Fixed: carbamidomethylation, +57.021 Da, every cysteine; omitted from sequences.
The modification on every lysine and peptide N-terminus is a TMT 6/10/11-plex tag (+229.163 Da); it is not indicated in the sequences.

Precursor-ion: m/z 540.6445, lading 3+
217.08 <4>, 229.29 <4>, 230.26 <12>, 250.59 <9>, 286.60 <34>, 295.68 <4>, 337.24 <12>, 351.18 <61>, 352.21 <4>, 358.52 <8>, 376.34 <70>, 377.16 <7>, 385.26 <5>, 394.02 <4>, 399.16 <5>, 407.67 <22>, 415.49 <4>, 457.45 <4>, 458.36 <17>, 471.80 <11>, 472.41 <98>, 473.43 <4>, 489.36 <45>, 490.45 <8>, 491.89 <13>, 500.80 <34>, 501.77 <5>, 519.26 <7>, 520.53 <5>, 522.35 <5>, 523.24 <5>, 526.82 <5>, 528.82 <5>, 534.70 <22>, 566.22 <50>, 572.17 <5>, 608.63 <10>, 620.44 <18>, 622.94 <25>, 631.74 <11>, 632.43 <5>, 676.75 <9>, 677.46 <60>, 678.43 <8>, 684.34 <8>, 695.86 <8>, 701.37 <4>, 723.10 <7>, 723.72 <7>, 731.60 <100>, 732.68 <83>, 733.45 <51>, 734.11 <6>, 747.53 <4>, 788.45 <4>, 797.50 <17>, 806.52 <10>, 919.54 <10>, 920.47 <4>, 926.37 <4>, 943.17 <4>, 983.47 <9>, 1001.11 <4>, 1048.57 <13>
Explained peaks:
m/z 376.34: y1+ +K
m/z 489.36: y2+ +I
m/z 620.44: y3+ +M
m/z 677.46: y4+ +G
m/z 806.52: y5+ +E
m/z 919.54: y6+ +I
m/z 1048.57: y7+ +E
m/z 457.45: b2+ +AR
m/z 229.29: b2++
m/z 286.60: b3++ +D
m/z 701.37: b4+ +E
m/z 351.18: b4++
m/z 407.67: b5++ +I
m/z 472.41: b6++ +E
m/z 500.80: b7++ +G
m/z 566.22: b8++ +M
m/z 622.94: b9++ +I
m/z 788.45: y5-H2O+
m/z 684.34: b4-NH3+
m/z 797.50: b5-NH3+
m/z 491.89: b7-H2O++
m/z 534.70: precursor-H2O+++
m/z 377.16: y1+ iso1
m/z 490.45: y2+ iso1
m/z 678.43: y4+ iso1
m/z 920.47: y6+ iso1
Sequences that fit: {"ARDEIEGMIK": "secure"}
Modifications: only the fixed ones; Molecular formula: C64[13C]8H124N16[15N]2O21S; Error: -0.1 ppm; Matched intensity: 58%; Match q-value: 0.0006; Protein's organism: Mus musculus; Precursor neutral mass: 1618.912 Da; Residues whose order the peaks leave open: A1-R2

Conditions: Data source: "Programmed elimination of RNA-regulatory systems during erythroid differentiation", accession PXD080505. Species in the dataset: Homo sapiens and Mus musculus. Sample details: material: sorted blood reticulocytes; method: TMT multiplexed, SPS-MS3 with FAIMS; fraction: BPRP fraction 12. The digesting enzyme was trypsin. The method of fragmentation was CID. Low-resolution MS/MS; allow 0.5 m/z on fragment masses.